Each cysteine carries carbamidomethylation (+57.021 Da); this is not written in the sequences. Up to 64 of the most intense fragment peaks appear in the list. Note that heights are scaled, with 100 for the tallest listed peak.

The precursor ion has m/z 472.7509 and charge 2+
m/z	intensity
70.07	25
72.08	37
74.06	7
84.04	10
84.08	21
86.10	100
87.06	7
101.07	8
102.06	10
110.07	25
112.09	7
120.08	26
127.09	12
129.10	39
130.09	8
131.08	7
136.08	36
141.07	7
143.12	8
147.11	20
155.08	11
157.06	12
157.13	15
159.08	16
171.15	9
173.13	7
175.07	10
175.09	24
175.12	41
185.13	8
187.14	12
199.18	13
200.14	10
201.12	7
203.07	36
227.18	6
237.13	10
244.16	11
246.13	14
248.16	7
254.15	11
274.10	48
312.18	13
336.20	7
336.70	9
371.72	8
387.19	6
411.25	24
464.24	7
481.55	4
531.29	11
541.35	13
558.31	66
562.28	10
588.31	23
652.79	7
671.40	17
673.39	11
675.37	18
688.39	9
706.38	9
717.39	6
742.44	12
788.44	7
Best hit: SDALFVHR, very strong
Elemental formula: C42H65N13O12 | Monoisotopic mass: 943.4876 Da | Intensity explained: 49% | Protein match: NADH dehydrogenase [ubiquinone] flavoprotein 2, mitochondrial (100115243, A0A7M6UG73) | Taxon: Nasonia vitripennis | Peptide ends: one end was not made by the enzyme | Stretches of unproven order: S1-D2
Explained peaks: y1 (175.12), y2 (312.18), y3 (411.25), y4 (558.31), y5 (671.40), y5++ (336.20), y6 (742.44), y6++ (371.72), b2 (203.07), b3 (274.10), b4 (387.19), a2 (175.07), p-NH3++ (464.24), int(AL-CO) (157.13), int(AL) (185.13), int(VH) (237.13), imm V (72.08), imm L/I (86.10), imm H (110.07), imm R-NH3 (112.09), imm F (120.08)

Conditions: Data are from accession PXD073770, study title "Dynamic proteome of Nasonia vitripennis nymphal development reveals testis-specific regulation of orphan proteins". Sample organism: Nasonia vitripennis. Digestion enzyme: trypsin. Measured on Q Exactive HF.